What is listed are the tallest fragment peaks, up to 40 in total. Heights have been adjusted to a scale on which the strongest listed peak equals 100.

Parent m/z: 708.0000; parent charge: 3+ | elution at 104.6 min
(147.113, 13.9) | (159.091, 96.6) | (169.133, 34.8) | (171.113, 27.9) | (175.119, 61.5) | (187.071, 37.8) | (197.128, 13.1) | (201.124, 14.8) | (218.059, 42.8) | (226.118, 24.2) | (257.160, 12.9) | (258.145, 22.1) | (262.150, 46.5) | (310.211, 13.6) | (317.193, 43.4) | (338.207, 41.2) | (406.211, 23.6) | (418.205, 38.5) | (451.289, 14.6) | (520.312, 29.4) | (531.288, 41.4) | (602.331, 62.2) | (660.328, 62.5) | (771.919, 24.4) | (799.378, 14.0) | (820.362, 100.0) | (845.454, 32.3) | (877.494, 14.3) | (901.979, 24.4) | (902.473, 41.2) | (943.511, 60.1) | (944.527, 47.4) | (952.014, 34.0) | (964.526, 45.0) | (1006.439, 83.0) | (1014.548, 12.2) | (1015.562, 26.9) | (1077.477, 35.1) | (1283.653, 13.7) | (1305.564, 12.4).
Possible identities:
- GLDTETTVEVAWC(+57.02)ELQDR 99%
Modified residues: carbamidomethylation on C13 | Formula: C89H140N24O34S | Bonds covered: 8 of 17 | Protein: Serine/threonine-protein kinase WNK1 (WNK1, Q9H4A3) | Residues: 238-255 | Taxon: Homo sapiens | Measured neutral mass: 2120.978 Da | Order not fixed by the main ion series: G1-L2, D3-V10, Q16-D17
Explained peaks:
(147.113, 13.9) n/a | (159.091, 96.6) Imm-W | (169.133, 34.8) n/a | (171.113, 27.9) b2 | (175.119, 61.5) y1 | (187.071, 37.8) n/a | (197.128, 13.1) n/a | (201.124, 14.8) int. TV | (218.059, 42.8) n/a | (226.118, 24.2) n/a | (257.160, 12.9) n/a | (258.145, 22.1) a3 | (262.150, 46.5) n/a | (310.211, 13.6) n/a | (317.193, 43.4) n/a | (338.207, 41.2) n/a | (406.211, 23.6) n/a | (418.205, 38.5) y3 | (451.289, 14.6) n/a | (520.312, 29.4) n/a | (531.288, 41.4) y4 | (602.331, 62.2) n/a | (660.328, 62.5) y5 | (771.919, 24.4) n/a | (799.378, 14.0) b8-H2O | (820.362, 100.0) y6 | (845.454, 32.3) n/a | (877.494, 14.3) n/a | (901.979, 24.4) n/a | (902.473, 41.2) n/a | (943.511, 60.1) n/a | (944.527, 47.4) n/a | (952.014, 34.0) n/a | (964.526, 45.0) n/a | (1006.439, 83.0) y7 | (1014.548, 12.2) n/a | (1015.562, 26.9) n/a | (1077.477, 35.1) y8 | (1283.653, 13.7) n/a | (1305.564, 12.4) n/a.

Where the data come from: Sample species: Homo sapiens. Sample details: material: cultured cells; fraction: HILIC fraction 12. The peptides come from proteins digested with trypsin. Fragmentation by HCD.